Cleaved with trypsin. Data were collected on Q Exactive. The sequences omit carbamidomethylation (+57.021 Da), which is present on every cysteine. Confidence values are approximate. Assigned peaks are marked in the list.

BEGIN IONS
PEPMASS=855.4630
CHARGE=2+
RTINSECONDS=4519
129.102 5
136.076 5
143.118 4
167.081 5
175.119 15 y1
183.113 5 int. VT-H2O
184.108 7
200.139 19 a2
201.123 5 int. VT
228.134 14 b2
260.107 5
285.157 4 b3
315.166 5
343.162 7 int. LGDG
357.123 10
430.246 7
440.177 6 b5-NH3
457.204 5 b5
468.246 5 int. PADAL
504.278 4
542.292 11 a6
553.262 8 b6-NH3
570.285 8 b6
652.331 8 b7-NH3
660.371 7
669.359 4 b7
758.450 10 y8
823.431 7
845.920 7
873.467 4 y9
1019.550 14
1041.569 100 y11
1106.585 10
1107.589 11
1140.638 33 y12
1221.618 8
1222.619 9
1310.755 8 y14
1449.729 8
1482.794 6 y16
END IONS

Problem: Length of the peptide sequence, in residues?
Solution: It contains 18 residues.

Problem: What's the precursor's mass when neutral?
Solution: 1708.911 Da = 2 × (m/z − 1.00728).

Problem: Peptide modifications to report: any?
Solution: No, none.

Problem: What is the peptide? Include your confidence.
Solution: NLGDGIVPADALVTAGAR
Probability: 0.99
Other possibilities: none
Probable co-eluting peptide: QMNLDSPVYGVLTDR (2+, m/z 854.42): b2 260.107, y4 504.278, y6 660.371, y7 823.431, y9 1019.550, y10 1106.585, y11 1221.618